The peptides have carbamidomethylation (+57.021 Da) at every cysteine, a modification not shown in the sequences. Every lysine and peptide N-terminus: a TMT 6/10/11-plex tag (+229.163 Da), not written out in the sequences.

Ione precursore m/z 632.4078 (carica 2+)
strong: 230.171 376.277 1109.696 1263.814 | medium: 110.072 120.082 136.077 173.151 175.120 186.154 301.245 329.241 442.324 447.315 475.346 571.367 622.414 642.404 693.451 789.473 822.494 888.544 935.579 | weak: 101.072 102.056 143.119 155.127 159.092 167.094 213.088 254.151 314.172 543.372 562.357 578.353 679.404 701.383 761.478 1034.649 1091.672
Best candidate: VLEAFVK (confident)
Formula: C55[13C]8H104N10[15N]2O14
Calculated monoisotopic mass: 1262.8004 Da
Precursor mass error: +0.5 ppm
Intensity explained: 74%
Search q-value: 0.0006
From protein: Glutathione S-transferase (H16_B0571, Q0K3Q6)
Taxon: Cupriavidus necator
Precursor neutral mass: 1262.801 Da
Assigned peaks:
376.277 → y1
475.346 → y2
622.414 → y3
693.451 → y4
822.494 → y5
935.579 → y6
329.241 → b1
442.324 → b2
571.367 → b3
642.404 → b4
789.473 → b5
888.544 → b6
301.245 → a1
543.372 → a3
761.478 → a5
1263.814 → precursor
314.172 → LEA internal
102.056 → E immonium
120.082 → F immonium
230.171 → cleaved tag

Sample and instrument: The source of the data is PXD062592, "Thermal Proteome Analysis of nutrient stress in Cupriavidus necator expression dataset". This one is from Cupriavidus necator H16. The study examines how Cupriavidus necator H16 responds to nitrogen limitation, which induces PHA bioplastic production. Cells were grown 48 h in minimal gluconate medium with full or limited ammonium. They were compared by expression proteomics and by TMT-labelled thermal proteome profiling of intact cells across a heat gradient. Recorded for this sample: strain: H16; material: cells. Peptides were produced with trypsin as the protease. Source instrument: Q Exactive. The software merged each recognised isotope cluster into one peak at charge 1.